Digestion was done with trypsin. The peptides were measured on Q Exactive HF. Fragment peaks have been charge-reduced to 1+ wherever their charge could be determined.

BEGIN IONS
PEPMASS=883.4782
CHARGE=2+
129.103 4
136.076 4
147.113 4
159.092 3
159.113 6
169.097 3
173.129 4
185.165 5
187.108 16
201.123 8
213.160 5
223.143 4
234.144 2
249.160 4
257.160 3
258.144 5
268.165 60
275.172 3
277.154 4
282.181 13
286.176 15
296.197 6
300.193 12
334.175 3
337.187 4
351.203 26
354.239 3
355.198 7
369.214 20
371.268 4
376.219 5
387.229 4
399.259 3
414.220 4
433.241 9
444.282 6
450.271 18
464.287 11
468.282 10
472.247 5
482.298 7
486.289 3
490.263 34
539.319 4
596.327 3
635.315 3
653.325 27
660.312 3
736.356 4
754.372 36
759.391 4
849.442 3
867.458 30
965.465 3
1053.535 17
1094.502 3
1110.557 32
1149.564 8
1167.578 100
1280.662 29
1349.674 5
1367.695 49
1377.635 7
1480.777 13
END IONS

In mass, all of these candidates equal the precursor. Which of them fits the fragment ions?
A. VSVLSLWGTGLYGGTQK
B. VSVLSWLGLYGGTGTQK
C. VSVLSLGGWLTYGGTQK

C, namely VSVLSLGGWLTYGGTQK.

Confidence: confident, 99%
Marked peaks:
ion	m/z
y1-H2O	129.103
immonium Y	136.076
y1	147.113
immonium W	159.092
a2	159.113
b2-H2O	169.097
internal LS-CO	173.129
internal VL-CO	185.165
b2	187.108
internal LS	201.123
internal VL	213.160
y2-H2O	257.160
y2-NH3	258.144
b3-H2O	268.165
y2	275.172
internal SVL-H2O	282.181
b3	286.176
internal SVL	300.193
a4	371.268
y3	376.219
b4	399.259
y4	433.241
b5-H2O	468.282
y5-H2O	472.247
b5	486.289
y5	490.263
y6-H2O	635.315
y6	653.325
y7-H2O	736.356
y7	754.372
y8-H2O	849.442
y8	867.458
y9	1053.535
y10	1110.557
y11-H2O	1149.564
y11	1167.578
y12	1280.662
y13-H2O	1349.674
y13	1367.695
y14	1480.777